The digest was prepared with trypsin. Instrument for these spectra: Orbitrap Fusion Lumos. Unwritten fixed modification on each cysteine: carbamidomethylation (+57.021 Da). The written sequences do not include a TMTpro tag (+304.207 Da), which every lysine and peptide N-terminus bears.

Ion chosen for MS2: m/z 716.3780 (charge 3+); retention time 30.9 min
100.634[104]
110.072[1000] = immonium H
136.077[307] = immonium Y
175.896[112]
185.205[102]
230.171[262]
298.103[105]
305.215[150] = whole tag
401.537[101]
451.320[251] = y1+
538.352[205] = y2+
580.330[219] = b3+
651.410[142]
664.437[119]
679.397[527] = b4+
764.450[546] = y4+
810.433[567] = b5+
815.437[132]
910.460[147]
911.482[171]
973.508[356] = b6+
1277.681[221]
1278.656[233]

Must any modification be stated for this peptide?
No, none.

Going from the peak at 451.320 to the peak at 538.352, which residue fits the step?
The interval measures 87.032 and matches serine (S), residue mass 87.032.

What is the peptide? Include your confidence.
SSTVMYICHPESK
Probability correct: 0.99

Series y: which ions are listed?
y1, y2 and y4.

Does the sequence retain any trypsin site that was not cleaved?
Missed sites: 0.

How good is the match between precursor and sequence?
Using the theoretical m/z of 716.3755, one obtains an error of +3.4 ppm.

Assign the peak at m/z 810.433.
Identity of m/z 810.433: b5+ - the first 5 residues (SSTVM), charge 1+.